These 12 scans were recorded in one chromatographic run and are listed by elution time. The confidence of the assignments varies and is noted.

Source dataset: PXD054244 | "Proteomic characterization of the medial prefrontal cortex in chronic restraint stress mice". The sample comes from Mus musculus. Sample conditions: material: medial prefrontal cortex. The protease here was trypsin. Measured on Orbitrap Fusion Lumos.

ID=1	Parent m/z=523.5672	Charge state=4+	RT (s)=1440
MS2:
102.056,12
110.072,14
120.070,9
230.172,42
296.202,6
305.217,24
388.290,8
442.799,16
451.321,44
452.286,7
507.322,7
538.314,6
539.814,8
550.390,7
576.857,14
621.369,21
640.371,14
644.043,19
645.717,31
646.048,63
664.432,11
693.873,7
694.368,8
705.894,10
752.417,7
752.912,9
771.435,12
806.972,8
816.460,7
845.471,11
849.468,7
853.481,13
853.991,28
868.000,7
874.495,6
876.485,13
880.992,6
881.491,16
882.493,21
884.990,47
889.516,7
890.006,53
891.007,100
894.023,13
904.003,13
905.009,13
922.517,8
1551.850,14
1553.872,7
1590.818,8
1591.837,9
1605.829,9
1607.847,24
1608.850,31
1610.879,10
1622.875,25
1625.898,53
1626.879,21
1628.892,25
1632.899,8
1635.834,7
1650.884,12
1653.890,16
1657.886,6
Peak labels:
102.056	immonium E
305.217	cleaved tag
442.799	b2(2+)
451.321	y1
452.286	b1
507.322	b3(2+)
539.814	y6(2+)
550.390	y2
576.857	b4-NH3(2+)
664.432	y3
705.894	b6-NH3(2+)
771.435	b7(2+)
922.517	y5
Likeliest peptide: (+304.21)-FK(+304.21)EREENVK(+304.21)
Assignment confidence: 0.90
Modified residues: a TMTpro tag on the N-terminus, a TMTpro tag on K2 and a TMTpro tag on K9; Chemical formula: C75[13C]21H158N18[15N]6O26; Monoisotopic mass: 2090.2306 Da; Precursor error: +4.4 ppm; Observed mass: 2090.240 Da

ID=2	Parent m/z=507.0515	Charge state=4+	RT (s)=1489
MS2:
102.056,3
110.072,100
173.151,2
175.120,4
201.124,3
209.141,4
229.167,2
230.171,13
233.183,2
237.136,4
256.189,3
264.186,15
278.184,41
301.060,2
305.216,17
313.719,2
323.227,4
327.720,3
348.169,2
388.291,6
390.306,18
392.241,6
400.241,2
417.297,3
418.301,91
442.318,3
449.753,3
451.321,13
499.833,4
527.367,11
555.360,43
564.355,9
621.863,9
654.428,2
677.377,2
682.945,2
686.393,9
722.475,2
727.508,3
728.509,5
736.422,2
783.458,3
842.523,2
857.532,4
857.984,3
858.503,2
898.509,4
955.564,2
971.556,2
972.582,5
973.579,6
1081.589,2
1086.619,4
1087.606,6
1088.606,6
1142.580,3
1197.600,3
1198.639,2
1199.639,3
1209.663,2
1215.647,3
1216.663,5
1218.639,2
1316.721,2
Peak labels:
102.056	immonium E
110.072	immonium H
175.120	y1
201.124	internal VT
209.141	internal HV-CO
237.136	internal HV
278.184	b2(2+)
305.216	cleaved tag
327.720	b3(2+)
390.306	a1
392.241	b4(2+)
418.301	b1
527.367	a2
555.360	b2
621.863	y11(2+)
654.428	b3
677.377	y12-H2O(2+)
686.393	y12(2+)
Likeliest peptide: (+304.21)-LHVEVTRITGTIPER
Assignment confidence: 0.90
Modified residues: a TMTpro tag on the N-terminus; Chemical formula: C83[13C]7H154N24[15N]2O26; Monoisotopic mass: 2024.1703 Da; Precursor error: +3.2 ppm; Observed mass: 2024.177 Da

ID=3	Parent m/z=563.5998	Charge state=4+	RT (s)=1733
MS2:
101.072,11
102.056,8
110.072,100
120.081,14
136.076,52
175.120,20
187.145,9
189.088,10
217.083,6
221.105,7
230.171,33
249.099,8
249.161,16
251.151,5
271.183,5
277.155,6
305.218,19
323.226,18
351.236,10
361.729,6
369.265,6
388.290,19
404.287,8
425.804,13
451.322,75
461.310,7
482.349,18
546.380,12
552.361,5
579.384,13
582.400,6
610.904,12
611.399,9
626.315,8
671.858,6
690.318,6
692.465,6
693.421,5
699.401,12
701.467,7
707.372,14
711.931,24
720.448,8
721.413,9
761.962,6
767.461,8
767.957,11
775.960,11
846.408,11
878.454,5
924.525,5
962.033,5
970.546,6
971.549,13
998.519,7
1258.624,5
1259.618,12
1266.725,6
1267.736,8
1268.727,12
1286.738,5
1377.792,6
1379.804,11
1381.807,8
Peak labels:
101.072	immonium Q
102.056	immonium E
110.072	immonium H
305.218	cleaved tag
351.236	y3(2+)
369.265	b1(2+)
425.804	b2(2+)
451.322	y1
482.349	b3(2+)
546.380	b4(2+)
610.904	b5(2+)
701.467	y3
711.931	b7(2+)
775.960	b8(2+)
Likeliest peptide: (+304.21)-K(+304.21)LIQESDQHLK(+304.21)
Assignment confidence: 0.99
Modified residues: a TMTpro tag on the N-terminus, a TMTpro tag on K1 and a TMTpro tag on K11; Chemical formula: C82[13C]21H174N20[15N]6O28; Monoisotopic mass: 2250.3518 Da; Precursor error: +8.1 ppm; Observed mass: 2250.370 Da

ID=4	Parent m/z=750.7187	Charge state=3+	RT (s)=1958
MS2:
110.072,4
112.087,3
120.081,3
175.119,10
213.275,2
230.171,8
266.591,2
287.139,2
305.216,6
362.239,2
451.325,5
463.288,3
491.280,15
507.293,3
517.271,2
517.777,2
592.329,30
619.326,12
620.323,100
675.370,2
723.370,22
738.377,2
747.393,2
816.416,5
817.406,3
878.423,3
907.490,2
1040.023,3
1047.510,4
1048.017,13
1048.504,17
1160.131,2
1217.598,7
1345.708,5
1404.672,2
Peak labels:
112.087	immonium R-NH3
175.119	y1
287.139	y2-NH3
305.216	cleaved tag
507.293	b2
517.271	b7(2+)
517.777	b7(2+) iso1
619.326	y5
723.370	b12(2+)
816.416	b14(2+)
1217.598	y12
Likeliest peptide: (+304.21)-MAPSRADGLGGQADLMAER
Assignment confidence: 0.90
Modified residues: a TMTpro tag on the N-terminus; Chemical formula: C86[13C]7H157N27[15N]2O31S2; Monoisotopic mass: 2249.1217 Da; Precursor error: +5.6 ppm; Observed mass: 2249.134 Da

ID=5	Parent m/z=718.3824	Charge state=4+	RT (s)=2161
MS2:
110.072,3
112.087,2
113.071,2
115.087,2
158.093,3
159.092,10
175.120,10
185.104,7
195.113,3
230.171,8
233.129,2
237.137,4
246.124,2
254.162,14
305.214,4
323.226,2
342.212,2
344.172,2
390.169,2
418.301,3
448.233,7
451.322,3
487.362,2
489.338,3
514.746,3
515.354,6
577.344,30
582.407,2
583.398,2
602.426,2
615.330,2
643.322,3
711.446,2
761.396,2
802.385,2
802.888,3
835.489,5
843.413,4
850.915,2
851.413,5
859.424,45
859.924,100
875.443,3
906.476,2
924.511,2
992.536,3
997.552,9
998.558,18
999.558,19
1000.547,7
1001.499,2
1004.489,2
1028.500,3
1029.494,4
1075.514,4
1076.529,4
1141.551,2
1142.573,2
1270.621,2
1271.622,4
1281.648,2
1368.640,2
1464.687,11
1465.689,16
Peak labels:
112.087	immonium R-NH3
158.093	y1-NH3
159.092	immonium W
175.120	y1
305.214	cleaved tag
344.172	y2-NH3
390.169	internal PYE
448.233	y3
577.344	b5(2+)
643.322	internal PRPYE
761.396	y6
802.385	y13-NH3(2+)
802.888	y13-NH3(2+) iso1
850.915	y14-NH3(2+)
859.424	y14(2+)
875.443	y7
1004.489	y8
1464.687	y12
1465.689	y12 iso1
Likeliest peptide: (+304.21)-K(+304.21)EATDPRPYEAENAIESWR
Assignment confidence: 0.90
Modified residues: a TMTpro tag on the N-terminus and a TMTpro tag on K1; Chemical formula: C114[13C]14H198N30[15N]4O40; Monoisotopic mass: 2869.4856 Da; Precursor error: +5.2 ppm; Observed mass: 2869.500 Da

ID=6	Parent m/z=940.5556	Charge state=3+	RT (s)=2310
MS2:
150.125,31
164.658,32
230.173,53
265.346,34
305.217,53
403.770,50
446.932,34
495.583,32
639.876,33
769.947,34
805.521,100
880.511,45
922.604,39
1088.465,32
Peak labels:
305.217	cleaved tag
639.876	b7(2+)
769.947	b9(2+)
805.521	y4
922.604	b3
Likeliest peptide: (+304.21)-K(+304.21)ANPGSDFIYVVDTRPK(+304.21)
Assignment confidence: 0.90
Modified residues: a TMTpro tag on the N-terminus, a TMTpro tag on K1 and a TMTpro tag on K17; Chemical formula: C110[13C]21H210N26[15N]6O35; Monoisotopic mass: 2818.6163 Da; Precursor error: +10.2 ppm; Observed mass: 2818.645 Da

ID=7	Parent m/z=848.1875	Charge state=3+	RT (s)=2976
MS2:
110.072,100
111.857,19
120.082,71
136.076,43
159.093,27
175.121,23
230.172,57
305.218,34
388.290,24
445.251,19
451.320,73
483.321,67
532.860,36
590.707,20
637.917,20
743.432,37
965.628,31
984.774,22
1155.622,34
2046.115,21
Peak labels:
136.076	immonium Y
451.320	y1
483.321	b3(2+)
532.860	b4(2+)
637.917	b6(2+)
743.432	y3
965.628	b3
1155.622	y7
Likeliest peptide: (+304.21)-LK(+304.21)DVPLLPSLDYEK(+304.21)
Assignment confidence: 0.90
Modified residues: a TMTpro tag on the N-terminus, a TMTpro tag on K2 and a TMTpro tag on K14; Chemical formula: C100[13C]21H199N19[15N]6O32; Monoisotopic mass: 2541.5240 Da; Precursor error: +6.6 ppm; Observed mass: 2541.541 Da

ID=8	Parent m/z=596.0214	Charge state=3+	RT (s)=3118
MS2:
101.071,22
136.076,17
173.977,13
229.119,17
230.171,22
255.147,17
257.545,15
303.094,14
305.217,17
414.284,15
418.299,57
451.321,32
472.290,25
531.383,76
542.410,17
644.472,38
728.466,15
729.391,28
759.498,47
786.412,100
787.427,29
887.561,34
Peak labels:
101.071	immonium Q
229.119	internal LD
255.147	y2-NH3
305.217	cleaved tag
418.299	b1
472.290	y4
531.383	b2
644.472	b3
729.391	y7
759.498	b4
786.412	y8
887.561	b5
Likeliest peptide: (+304.21)-LLLDQLGGAELSPR
Assignment confidence: 0.99
Modified residues: a TMTpro tag on the N-terminus; Chemical formula: C73[13C]7H137N19[15N]2O24; Monoisotopic mass: 1785.0321 Da; Precursor error: +5.8 ppm; Observed mass: 1785.042 Da

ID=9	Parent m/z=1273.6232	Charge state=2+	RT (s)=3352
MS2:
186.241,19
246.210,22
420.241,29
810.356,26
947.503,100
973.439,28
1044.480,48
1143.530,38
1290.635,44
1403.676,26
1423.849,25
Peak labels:
420.241	b1
810.356	b4
947.503	y9
973.439	b5
1044.480	b6
1143.530	b7
1290.635	y12
1403.676	y13
Likeliest peptide: (+304.21)-DC(+57.02)TEYAVLPMDGATLAEVMR
Assignment confidence: 0.90
Modified residues: a TMTpro tag on the N-terminus and carbamidomethylation on C2; Chemical formula: C102[13C]7H177N25[15N]2O36S3; Monoisotopic mass: 2545.2187 Da; Precursor error: +5.2 ppm; Observed mass: 2545.232 Da

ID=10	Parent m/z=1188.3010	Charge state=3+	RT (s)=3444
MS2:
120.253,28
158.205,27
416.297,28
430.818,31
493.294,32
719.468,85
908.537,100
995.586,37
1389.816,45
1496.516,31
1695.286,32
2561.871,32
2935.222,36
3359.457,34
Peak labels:
493.294	b2
719.468	b4
908.537	y6
995.586	b6
1389.816	y11
Likeliest peptide: (+304.21)-TSLLFEDDAESGSSLFGLPPTSVPSATTK(+304.21)
Assignment confidence: 0.60
Runners-up: another sequence or form (0.40)
Observed mass: 3561.881 Da

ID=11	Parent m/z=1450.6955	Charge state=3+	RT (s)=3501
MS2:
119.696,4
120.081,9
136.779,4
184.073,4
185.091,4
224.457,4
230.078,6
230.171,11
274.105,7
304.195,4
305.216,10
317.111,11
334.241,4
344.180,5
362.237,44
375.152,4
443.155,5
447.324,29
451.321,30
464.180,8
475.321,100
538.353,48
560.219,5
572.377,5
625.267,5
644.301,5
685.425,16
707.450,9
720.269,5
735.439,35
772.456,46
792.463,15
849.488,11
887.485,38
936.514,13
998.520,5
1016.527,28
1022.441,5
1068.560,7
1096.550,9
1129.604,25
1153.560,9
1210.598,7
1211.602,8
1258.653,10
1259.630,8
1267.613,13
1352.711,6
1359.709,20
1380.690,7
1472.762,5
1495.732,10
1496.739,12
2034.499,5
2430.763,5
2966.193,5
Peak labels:
120.081	immonium F
230.078	internal ND
274.105	internal SGE
305.216	cleaved tag
317.111	internal SND
334.241	a1
344.180	internal ITE
362.237	b1
375.152	internal TSGE
447.324	a2
451.321	y1
464.180	internal FSND
475.321	b2
538.353	y2
572.377	b3
685.425	y3
735.439	b4
772.456	y4
792.463	b5
849.488	b6
887.485	y5
936.514	b7
998.520	y6-H2O
1016.527	y6
1096.550	b8
1129.604	y7
1153.560	b9
1210.598	b10
1211.602	b10 iso1
1258.653	y8
1267.613	b11
1359.709	y9
1380.690	b12
1495.732	b13
1496.739	b13 iso1
Likeliest peptide: (+304.21)-GLPYGGSC(+57.02)GGGIDGGGSSVTTSGEFSNDITELEDSFSK(+304.21)
Assignment confidence: 0.99
Modified residues: a TMTpro tag on the N-terminus, carbamidomethylation on C8 and a TMTpro tag on K38; Chemical formula: C172[13C]14H287N43[15N]4O70S; Monoisotopic mass: 4349.0415 Da; Precursor error: +5.3 ppm; Observed mass: 4349.065 Da

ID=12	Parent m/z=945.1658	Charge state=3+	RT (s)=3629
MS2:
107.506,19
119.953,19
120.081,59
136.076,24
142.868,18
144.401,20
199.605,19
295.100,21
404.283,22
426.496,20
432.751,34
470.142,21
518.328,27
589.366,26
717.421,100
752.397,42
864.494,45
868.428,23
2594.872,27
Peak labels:
120.081	immonium F
136.076	immonium Y
404.283	b1
518.328	b2
589.366	b3
717.421	b4
752.397	y6
864.494	b5
Likeliest peptide: (+304.21)-VNAQFLELYNEEVLDLFDTTR
Assignment confidence: 0.90
Modified residues: a TMTpro tag on the N-terminus; Chemical formula: C122[13C]7H198N28[15N]2O41; Monoisotopic mass: 2832.4506 Da; Precursor error: +8.8 ppm; Observed mass: 2832.476 Da